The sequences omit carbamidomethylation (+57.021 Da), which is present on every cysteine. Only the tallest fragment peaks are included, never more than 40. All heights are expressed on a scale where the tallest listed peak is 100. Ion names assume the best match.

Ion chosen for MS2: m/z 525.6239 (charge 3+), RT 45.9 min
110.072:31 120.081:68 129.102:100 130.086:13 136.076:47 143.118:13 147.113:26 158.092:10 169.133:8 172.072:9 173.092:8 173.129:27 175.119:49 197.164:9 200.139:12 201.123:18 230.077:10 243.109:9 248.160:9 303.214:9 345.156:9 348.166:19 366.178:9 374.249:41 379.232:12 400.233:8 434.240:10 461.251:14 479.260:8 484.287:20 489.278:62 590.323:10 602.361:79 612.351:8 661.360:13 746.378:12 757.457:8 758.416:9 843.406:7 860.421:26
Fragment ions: {"120.08": "imm F", "158.09": "y1-NH3", "172.07": "internal-GN", "175.12": "y1", "200.14": "internal-AK", "230.08": "internal-DN", "243.11": "internal-GNA", "303.21": "y2", "374.25": "y3", "484.29": "b5", "489.28": "y4", "602.36": "y5", "746.38": "b7", "843.41": "b8-NH3", "860.42": "b8"}
Plausible peptides:
1) KIGNAFDNIIDAKR 0.90
Elemental formula: C69H115N21O21
Calculated monoisotopic mass: 1573.8576 Da
Backbone bonds with an ion: 8 of 13
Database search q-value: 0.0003
Stretches of unproven order: K1-A5, F6-D7

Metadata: The enzyme used for digestion was trypsin. Fragmentation by HCD; spectra measured on Q Exactive.